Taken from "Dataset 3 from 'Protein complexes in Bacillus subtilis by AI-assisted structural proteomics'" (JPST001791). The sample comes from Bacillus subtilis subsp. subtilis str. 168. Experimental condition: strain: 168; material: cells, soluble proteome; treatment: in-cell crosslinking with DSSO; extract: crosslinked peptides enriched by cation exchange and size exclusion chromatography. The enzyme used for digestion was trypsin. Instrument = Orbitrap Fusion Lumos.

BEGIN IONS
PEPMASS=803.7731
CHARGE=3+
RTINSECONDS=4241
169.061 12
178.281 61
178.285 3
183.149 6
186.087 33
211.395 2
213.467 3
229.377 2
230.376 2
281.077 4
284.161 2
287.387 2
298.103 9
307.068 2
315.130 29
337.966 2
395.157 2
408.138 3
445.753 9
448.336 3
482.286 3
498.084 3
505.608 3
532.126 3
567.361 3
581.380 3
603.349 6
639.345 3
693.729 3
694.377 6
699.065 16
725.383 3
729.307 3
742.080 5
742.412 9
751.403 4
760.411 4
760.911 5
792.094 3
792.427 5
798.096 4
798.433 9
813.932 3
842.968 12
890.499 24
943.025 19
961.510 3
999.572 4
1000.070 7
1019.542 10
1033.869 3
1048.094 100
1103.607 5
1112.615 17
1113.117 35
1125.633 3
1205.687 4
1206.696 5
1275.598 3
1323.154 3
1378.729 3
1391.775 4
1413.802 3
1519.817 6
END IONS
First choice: GQEPITVRPGELLEPVSFEAIK
Reliability: good
Lower-ranked matches: none close
Elemental formula: C109H177N27O34
Theoretical neutral mass: 2408.2951 Da
Intensity explained: 71%
Bond coverage: 9 of 21
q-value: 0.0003
Residues whose order the peaks leave open: G1-Q2, T6-V7, R8-L12, P15-V16, S17-K22
Peak assignments: 169.06 b2-NH3; 186.09 b2; 284.16 internal-PVS; 298.10 b3-NH3; 315.13 b3; 395.16 b4-NH3; 445.75 y8 2+; 567.36 internal-PITVR; 639.35 b12 2+; 694.38 y6; 699.07 y19 3+; 725.38 b7; 742.08 y20 3+; 742.41 y20 3+ isotope; 751.40 b14-H2O 2+; 760.41 b14 2+; 760.91 b14 2+ isotope; 798.10 precursor-NH3 3+; 798.43 precursor-NH3 3+ isotope; 842.97 y15 2+; 890.50 y8; 943.03 y17 2+; 961.51 b9-NH3; 999.57 y18 2+; 1000.07 y18 2+ isotope; 1019.54 y9; 1048.09 y19 2+; 1103.61 y20-H2O 2+; 1112.62 y20 2+; 1113.12 y20 2+ isotope; 1519.82 b14